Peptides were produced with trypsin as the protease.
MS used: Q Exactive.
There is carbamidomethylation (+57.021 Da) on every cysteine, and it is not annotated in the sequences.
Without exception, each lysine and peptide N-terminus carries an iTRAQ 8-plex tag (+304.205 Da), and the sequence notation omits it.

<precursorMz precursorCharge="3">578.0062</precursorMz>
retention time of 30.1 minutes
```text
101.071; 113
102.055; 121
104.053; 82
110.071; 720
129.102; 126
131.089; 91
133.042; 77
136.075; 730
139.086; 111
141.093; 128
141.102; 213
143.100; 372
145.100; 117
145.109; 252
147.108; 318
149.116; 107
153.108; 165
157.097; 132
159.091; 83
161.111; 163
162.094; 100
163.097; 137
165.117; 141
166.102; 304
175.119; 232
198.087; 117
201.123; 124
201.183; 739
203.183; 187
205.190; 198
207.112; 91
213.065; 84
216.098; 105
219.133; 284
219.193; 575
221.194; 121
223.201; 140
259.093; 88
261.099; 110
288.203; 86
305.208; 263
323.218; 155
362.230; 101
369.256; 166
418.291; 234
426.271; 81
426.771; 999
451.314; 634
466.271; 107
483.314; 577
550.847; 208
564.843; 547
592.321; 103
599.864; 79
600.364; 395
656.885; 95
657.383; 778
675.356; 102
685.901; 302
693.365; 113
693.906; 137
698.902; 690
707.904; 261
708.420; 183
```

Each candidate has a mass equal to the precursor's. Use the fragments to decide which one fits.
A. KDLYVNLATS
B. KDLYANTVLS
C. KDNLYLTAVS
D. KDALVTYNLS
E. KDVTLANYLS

(B)
Matching the b and y ions to the spectrum gives 4 for A, 8 for B, 2 for C, 3 for D and 3 for E.

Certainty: very high, 99%
Fragment ions: y(2) +LS at 219.133 | b(1)^2+ +K at 369.256 | b(2)^2+ +D at 426.771 | b(3)^2+ +L at 483.314 | b(4)^2+ +Y at 564.843 | b(5)^2+ +A at 600.364 | b(6)^2+ +N at 657.383 | b(7)^2+ +T at 707.904 | y(2)-18 at 201.123 | b(7)-18^2+ at 698.902 | Imm-Y at 136.075